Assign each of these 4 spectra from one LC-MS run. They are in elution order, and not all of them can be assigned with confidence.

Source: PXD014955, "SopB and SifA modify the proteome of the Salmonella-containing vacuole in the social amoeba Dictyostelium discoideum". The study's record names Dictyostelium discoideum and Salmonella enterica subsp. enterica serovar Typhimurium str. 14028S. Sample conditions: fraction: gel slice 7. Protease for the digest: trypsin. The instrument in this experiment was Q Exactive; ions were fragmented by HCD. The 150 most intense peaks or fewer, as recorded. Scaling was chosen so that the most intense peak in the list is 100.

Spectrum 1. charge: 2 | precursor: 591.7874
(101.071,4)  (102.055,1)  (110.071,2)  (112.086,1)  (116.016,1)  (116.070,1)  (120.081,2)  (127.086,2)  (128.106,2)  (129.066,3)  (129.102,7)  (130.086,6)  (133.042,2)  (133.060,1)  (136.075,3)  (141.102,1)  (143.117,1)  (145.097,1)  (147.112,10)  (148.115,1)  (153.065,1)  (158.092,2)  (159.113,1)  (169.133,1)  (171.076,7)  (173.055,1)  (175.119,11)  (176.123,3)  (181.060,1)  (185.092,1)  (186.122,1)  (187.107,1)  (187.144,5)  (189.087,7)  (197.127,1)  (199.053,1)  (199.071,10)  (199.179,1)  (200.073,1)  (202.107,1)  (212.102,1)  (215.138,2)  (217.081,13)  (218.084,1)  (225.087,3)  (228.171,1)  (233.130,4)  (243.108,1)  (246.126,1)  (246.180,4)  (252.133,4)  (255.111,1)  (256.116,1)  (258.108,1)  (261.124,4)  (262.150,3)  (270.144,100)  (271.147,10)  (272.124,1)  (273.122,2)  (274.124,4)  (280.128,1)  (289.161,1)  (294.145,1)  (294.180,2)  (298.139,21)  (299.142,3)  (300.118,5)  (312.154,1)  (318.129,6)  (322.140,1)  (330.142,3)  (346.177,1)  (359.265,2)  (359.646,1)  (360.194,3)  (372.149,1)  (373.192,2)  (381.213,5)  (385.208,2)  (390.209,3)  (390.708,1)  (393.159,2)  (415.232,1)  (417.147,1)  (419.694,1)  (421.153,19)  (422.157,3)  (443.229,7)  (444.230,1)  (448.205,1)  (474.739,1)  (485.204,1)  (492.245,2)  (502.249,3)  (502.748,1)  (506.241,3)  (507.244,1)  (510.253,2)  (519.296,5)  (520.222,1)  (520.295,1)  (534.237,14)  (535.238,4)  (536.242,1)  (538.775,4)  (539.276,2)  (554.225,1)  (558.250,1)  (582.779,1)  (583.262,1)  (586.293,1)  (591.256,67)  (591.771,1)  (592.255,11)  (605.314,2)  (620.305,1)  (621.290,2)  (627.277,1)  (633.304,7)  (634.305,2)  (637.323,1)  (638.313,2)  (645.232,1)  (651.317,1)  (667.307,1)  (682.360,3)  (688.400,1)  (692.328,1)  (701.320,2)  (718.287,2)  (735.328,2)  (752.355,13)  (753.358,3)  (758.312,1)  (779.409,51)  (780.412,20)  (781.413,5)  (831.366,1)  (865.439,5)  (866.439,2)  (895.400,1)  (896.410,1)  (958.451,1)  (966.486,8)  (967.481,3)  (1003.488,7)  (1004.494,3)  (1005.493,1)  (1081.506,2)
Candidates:
1. TDTLNQQ(+0.98)SFK (good, 95%)
Interpreted peaks:
- 147.112: y1
- 294.180: y2
- 381.213: y3
- 510.253: y4
- 638.313: y5
- 752.355: y6
- 865.439: y7
- 966.486: y8
- 1081.506: y9
- 217.081: b2
- 318.129: b3
- 129.102: y1-H2O
- 130.086: y1-NH3
- 492.245: y4-H2O
- 620.305: y5-H2O
- 621.290: y5-NH3
- 735.328: y6-NH3
- 474.739: y8-H2O++
- 199.071: b2-H2O
- 300.118: b3-H2O
- 189.087: a2
- 582.779: parent-H2O++
- 372.149: internal NQQ(+0.98)
- 101.071: immonium Q
- 120.081: immonium F
- 148.115: y1 isotope
- 200.073: b2-H2O isotope
- 218.084: b2 isotope
- 753.358: y6 isotope
- 866.439: y7 isotope

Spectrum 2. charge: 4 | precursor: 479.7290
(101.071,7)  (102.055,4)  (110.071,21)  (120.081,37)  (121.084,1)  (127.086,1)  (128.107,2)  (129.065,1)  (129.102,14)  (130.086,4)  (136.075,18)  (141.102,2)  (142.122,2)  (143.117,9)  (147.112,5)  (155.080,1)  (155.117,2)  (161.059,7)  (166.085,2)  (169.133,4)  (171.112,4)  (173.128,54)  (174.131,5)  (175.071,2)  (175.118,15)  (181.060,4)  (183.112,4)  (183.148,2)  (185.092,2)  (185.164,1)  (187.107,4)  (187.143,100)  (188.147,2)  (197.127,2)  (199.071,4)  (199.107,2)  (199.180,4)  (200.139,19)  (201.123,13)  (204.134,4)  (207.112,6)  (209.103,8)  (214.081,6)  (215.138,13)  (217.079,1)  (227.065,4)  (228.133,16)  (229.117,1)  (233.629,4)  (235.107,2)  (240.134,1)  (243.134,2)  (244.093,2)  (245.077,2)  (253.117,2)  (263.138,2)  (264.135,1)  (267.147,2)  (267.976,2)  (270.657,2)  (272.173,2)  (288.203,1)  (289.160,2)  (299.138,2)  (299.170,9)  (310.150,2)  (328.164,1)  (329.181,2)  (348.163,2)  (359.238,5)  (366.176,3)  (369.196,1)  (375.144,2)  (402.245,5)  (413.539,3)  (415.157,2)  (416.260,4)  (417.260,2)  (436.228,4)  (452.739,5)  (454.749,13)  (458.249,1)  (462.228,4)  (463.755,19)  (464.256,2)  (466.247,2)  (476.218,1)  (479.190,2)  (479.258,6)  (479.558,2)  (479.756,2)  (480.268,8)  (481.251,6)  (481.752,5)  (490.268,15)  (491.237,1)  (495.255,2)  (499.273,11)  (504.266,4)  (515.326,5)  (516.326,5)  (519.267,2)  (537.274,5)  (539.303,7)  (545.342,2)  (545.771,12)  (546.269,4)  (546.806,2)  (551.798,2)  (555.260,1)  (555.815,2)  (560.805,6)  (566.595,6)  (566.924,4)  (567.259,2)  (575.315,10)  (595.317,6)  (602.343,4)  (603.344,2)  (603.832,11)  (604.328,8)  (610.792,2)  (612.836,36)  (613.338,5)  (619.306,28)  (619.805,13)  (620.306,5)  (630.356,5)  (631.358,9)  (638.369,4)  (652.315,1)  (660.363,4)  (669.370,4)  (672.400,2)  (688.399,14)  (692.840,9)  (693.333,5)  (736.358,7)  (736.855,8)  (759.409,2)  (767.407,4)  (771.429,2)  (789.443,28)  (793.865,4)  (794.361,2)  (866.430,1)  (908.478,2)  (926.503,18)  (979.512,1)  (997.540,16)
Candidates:
1. SLEDSFFE(+57.02)HEVHLNR (fair, 80%)
2. SLEDSFFEH(+57.02)EVHLNR (speculative, 5%)
The doubt is over which residue is modified.
Interpreted peaks under the best match:
- 175.118: y1
- 289.160: y2
- 402.245: y3
- 539.303: y4
- 638.369: y5
- 767.407: y6
- 452.739: y7++
- 545.771: y8++
- 619.306: y9++
- 692.840: y10++
- 462.228: y10+++
- 736.358: y11++
- 491.237: y11+++
- 793.865: y12++
- 201.123: b2
- 610.792: y9-NH3++
- 183.112: b2-H2O
- 173.128: a2
- 348.163: internal HEV-H2O
- 366.176: internal HEV
- 464.256: internal VHLN
- 479.258: internal EVHL
- 102.055: immonium E
- 110.071: immonium H
- 120.081: immonium F
- 121.084: immonium F isotope
- 174.131: a2 isotope
- 546.269: y8++ isotope
- 619.805: y9++ isotope
- 620.306: y9++ 2nd isotope
- 736.855: y11++ isotope
- 794.361: y12++ isotope

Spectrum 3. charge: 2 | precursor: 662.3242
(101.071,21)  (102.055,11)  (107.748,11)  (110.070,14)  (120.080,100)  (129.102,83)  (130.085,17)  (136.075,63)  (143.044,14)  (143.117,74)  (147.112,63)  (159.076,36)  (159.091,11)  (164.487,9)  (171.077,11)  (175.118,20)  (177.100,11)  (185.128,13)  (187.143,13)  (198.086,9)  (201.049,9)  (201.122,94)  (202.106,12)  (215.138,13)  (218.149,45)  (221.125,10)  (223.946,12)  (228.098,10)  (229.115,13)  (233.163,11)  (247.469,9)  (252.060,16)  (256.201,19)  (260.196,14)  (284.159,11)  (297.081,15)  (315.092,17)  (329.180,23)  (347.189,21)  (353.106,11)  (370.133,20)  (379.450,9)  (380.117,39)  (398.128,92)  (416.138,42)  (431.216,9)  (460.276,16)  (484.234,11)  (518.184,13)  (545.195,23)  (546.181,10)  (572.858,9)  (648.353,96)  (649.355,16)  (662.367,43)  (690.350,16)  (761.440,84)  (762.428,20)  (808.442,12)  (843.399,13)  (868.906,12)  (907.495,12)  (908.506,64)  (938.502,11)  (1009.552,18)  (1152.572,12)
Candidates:
1. (+27.99)-DGNTFISTIEAK (good, 85%)
2. something else (speculative, 15%)
Interpreted peaks:
- 147.112: y1
- 218.149: y2
- 347.189: y3
- 460.276: y4
- 648.353: y6
- 761.440: y7
- 908.506: y8
- 1009.552: y9
- 201.049: b2
- 315.092: b3
- 416.138: b4
- 129.102: y1-H2O
- 130.085: y1-NH3
- 201.122: y2-NH3
- 329.180: y3-H2O
- 297.081: b3-H2O
- 398.128: b4-H2O
- 545.195: b5-H2O
- 546.181: b5-NH3
- 187.143: internal TI-CO
- 215.138: internal TI
- 102.055: immonium E
- 120.080: immonium F
- 649.355: y6 isotope

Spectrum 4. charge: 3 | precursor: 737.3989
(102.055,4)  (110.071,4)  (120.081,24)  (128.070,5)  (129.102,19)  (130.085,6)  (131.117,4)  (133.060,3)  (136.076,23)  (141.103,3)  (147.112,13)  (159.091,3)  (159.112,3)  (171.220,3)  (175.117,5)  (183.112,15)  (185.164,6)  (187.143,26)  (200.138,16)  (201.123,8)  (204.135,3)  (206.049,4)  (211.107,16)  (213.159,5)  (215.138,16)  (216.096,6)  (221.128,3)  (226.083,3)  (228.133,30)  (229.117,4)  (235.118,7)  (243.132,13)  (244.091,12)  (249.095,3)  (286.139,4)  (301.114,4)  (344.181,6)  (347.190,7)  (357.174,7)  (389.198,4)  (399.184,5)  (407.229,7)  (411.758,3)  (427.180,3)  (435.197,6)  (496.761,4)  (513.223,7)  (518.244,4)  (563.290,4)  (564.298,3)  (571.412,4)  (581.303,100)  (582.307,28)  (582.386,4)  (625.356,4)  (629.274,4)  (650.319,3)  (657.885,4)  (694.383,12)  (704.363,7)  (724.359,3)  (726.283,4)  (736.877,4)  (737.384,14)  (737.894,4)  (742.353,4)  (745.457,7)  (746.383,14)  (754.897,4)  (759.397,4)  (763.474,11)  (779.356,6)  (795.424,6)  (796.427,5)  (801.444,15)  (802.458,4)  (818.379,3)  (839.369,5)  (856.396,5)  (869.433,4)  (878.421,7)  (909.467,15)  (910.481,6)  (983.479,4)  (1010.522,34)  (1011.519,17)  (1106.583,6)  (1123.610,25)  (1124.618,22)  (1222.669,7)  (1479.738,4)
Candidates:
1. LNESSLTELVITNTIPHAEK with an M+1 precursor (firm, 99%)
Interpreted peaks:
- 147.112: y1
- 347.190: y3
- 581.303: y5
- 694.383: y6
- 795.424: y7
- 909.467: y8
- 1010.522: y9
- 1123.610: y10
- 1222.669: y11
- 228.133: b2
- 357.174: b3
- 129.102: y1-H2O
- 130.085: y1-NH3
- 563.290: y5-H2O
- 496.761: y9-H2O++
- 1106.583: y10-NH3
- 211.107: b2-NH3
- 427.180: b4-NH3
- 513.223: b5-H2O
- 856.396: b8-H2O
- 200.138: a2
- 183.112: internal SL-H2O
- 185.164: internal LV-CO
- 187.143: internal LT-CO
- 201.123: internal SL
- 213.159: internal LV
- 215.138: internal LT
- 216.096: internal TN
- 226.083: internal NE-H2O
- 235.118: internal PH
- 243.132: internal EL
- 244.091: internal NE
- 344.181: internal LTE
- 389.198: internal SSLT
- 435.197: internal PHAE
- 102.055: immonium E
- 110.071: immonium H
- 564.298: y5-H2O isotope
- 582.307: y5 isotope
- 796.427: y7 isotope
- 1011.519: y9 isotope
- 1124.618: y10 isotope